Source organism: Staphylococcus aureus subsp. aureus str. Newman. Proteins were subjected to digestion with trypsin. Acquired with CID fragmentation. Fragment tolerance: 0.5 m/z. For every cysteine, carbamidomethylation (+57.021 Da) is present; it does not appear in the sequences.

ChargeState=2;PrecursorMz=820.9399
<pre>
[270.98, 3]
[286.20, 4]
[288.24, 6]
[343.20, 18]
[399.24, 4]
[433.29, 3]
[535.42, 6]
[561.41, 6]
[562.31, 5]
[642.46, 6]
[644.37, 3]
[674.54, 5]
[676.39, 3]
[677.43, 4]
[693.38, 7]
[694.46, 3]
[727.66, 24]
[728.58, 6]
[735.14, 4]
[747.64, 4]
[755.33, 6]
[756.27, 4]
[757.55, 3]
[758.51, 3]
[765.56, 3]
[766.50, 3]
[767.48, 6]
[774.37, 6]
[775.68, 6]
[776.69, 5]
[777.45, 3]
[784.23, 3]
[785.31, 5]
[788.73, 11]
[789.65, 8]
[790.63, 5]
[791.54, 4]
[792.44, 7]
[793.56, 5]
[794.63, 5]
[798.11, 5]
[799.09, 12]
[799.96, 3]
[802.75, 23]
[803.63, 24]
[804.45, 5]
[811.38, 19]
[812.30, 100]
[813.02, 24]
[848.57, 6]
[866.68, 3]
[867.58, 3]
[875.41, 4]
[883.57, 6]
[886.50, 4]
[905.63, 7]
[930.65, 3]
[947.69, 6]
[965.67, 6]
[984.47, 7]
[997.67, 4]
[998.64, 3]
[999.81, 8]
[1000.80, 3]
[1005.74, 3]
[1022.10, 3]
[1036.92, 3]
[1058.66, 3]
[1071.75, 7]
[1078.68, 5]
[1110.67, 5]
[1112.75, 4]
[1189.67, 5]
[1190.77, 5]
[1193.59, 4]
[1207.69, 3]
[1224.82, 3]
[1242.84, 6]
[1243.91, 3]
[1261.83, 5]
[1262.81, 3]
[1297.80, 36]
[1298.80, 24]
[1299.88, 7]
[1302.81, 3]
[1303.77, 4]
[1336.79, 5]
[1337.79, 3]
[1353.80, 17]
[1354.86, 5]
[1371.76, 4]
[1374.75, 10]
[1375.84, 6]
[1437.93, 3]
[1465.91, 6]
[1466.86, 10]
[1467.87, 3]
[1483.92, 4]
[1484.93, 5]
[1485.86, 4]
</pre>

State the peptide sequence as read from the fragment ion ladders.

The precursor ion at m/z 820.9399 carries charge 2+, so its neutral mass is 1639.865 Da.

y series (read from the C-terminus; start 19.018, water plus a proton):
y2 288.24: +269.22 = perhaps L/I + R (order unknown)
y? 644.37: +356.13 = an open gap
y? 886.50: +242.13 = perhaps E + L/I, or K/Q + N (order unknown)
y? 999.81: +113.31 = L/I
y? 1242.84: +243.03 = perhaps D + K/Q, or E + N, or G + W, or R + S (order unknown)
y? 1371.76: +128.92 = E
y? 1484.93: +113.17 = L/I
Beyond the last y ion, up to the whole peptide (MH+): 155.94 = R

Here is the b series, read from the N-terminus and starting from a proton (1.007):
b? 642.46: +641.45 = an open gap
b? 883.57: +241.11 = perhaps K/Q + L/I (order unknown)
b? 997.67: +114.10 = N
b? 1353.80: +356.13 = an open gap
b? 1466.86: +113.06 = L/I
The last b ion falls 156.00 short of MH+ minus water, which corresponds to R

From b 883.57, y 886.50 and the neutral mass: 128.19 = K/Q

Together the steps give RLE<243.03>L(K/Q)N<356.13>LR, with each open stretch written as its mass. Read L as L or I.

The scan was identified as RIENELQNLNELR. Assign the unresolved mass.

NE weighs 243.086, for the gap of 243.03.
LNE weighs 356.170, for the gap of 356.13.
The peptide's calculated mass is 1639.864 Da.

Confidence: 0.99
Peaks accounted for:
  288.24 y2
  644.37 y5
  886.50 y7
  999.81 y8
  1242.84 y10
  1371.76 y11
  1484.93 y12
  642.46 b5
  883.57 b7
  997.67 b8
  1353.80 b11
  1466.86 b12
  1207.69 b10-NH3
  1336.79 b11-NH3
  812.30 prec-H2O(2+)
  998.64 b8 iso1
  1000.80 y8 iso1
  1243.91 y10 iso1
  1337.79 b11-NH3 iso1
  1485.86 y12 iso1